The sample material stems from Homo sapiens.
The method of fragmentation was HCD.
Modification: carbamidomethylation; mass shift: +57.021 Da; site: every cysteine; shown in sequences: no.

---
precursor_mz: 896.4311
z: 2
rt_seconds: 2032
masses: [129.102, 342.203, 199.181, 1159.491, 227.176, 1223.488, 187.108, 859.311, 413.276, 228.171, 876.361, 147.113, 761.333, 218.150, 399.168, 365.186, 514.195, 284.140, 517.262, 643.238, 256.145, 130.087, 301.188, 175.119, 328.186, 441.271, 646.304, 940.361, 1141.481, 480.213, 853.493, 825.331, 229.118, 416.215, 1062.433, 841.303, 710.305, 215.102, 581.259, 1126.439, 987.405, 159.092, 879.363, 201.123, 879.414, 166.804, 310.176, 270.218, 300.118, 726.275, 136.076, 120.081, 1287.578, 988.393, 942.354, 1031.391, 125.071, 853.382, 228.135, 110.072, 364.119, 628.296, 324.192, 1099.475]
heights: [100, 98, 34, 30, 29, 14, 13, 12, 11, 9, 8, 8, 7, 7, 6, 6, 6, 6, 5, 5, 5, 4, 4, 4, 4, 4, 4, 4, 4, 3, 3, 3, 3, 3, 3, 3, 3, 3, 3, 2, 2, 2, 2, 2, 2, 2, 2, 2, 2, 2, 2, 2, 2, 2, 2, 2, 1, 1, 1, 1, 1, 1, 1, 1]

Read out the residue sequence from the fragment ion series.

The precursor ion at m/z 896.4311 carries charge 2+, so its neutral mass is 1790.848 Da.

From the C-terminus, the y series, with water plus one proton (19.018) as its origin:
y1 147.113: +128.095 = K
y2 218.150: +71.037 = A
y3 365.186: +147.036 = M(+15.99)
y4 480.213: +115.027 = D
y5 581.259: +101.046 = T
y6 710.305: +129.046 = E
y7 825.331: +115.026 = D
y8 940.361: +115.030 = D
y9 1126.439: +186.078 = W
y10 1223.488: +97.049 = P
What remains between the final y ion and the whole peptide (MH+)? 568.37 = an open gap

For the b series, read from the N-terminus and start from a proton (1.007):
b2 227.176: +226.169 = a mass that would fit L/I + L/I
b3 342.203: +115.027 = D
b4 441.271: +99.068 = V

From b 441.271, y 1223.488 and the neutral mass: 128.10 = K

So far the sequence reads {226.169}DVKPWDDETDM[Oxidation]AK, with masses in place of the unread parts.

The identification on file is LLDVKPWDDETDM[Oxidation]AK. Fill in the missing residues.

226.169 Da is LL, whose residues add up to 226.168.
The peptide's calculated mass is 1790.840 Da.

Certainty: confident, 99%
Labelled peaks: {"147.11": "y(1) +K", "218.15": "y(2) +A", "365.19": "y(3) +M[Oxidation]", "480.21": "y(4) +D", "581.26": "y(5) +T", "710.31": "y(6) +E", "825.33": "y(7) +D", "940.36": "y(8) +D", "1126.44": "y(9) +W", "1223.49": "y(10) +P", "227.18": "b(2) +LL", "342.20": "b(3) +D", "441.27": "b(4) +V", "129.10": "y(1)-H2O", "130.09": "y(1)-NH3", "201.12": "y(2)-NH3", "301.19": "y(3)-CH4SO", "416.22": "y(4)-CH4SO", "517.26": "y(5)-CH4SO", "646.30": "y(6)-CH4SO", "761.33": "y(7)-CH4SO", "876.36": "y(8)-CH4SO", "1062.43": "y(9)-CH4SO", "1159.49": "y(10)-CH4SO", "1287.58": "y(11)-CH4SO", "324.19": "b(3)-H2O", "199.18": "a(2)", "413.28": "a(4)", "187.11": "internal DV-CO", "215.10": "internal DV", "228.17": "internal VK", "229.12": "internal LD", "256.15": "internal PW-CO", "284.14": "internal PW", "328.19": "internal LDV", "364.12": "internal TDM[Oxidation]", "399.17": "internal PWD", "514.20": "internal PWDD", "643.24": "internal PWDDE", "159.09": "imm. W"}